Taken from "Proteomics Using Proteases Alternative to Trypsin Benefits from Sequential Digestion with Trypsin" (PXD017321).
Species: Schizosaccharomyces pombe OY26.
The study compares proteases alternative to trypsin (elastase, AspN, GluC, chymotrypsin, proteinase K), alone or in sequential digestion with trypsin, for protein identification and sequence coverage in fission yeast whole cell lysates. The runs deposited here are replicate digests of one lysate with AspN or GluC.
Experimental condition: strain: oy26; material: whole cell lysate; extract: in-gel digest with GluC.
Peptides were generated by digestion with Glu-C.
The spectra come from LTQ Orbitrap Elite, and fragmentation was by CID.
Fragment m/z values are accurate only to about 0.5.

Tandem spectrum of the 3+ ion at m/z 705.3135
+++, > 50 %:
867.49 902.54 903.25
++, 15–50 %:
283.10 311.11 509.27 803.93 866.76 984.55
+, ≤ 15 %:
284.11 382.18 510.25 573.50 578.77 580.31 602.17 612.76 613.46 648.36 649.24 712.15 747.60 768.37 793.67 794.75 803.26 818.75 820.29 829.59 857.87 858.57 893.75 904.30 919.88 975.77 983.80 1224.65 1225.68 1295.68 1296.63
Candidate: FYAPWC(+57.02)GHC(+57.02)KNLAPTYE - secure
Modifications: carbamidomethylation on C6 and carbamidomethylation on C9 | Calculated mass: 2112.9186 Da | Precursor mass error: +0.0 ppm | Intensity explained: 35% | Cleavages seen: 3 of 16 | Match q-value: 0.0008 | Source protein: Putative protein disulfide-isomerase C1F5.02 (SPAC1F5.02, Q10057) | Location: 380-396 | Organism: Schizosaccharomyces pombe | Precursor neutral mass: 2112.919 Da | Order not fixed by the main ion series: F1-A3, P4-L12, P14-E17
Peak labels: 902.54 y15++ or b15++; 283.10 a2; 866.76 y14++; 509.27 y4; 311.11 y2 or b2; 803.26 b13++; 382.18 b3; 857.87 y14-H2O++; 580.31 y5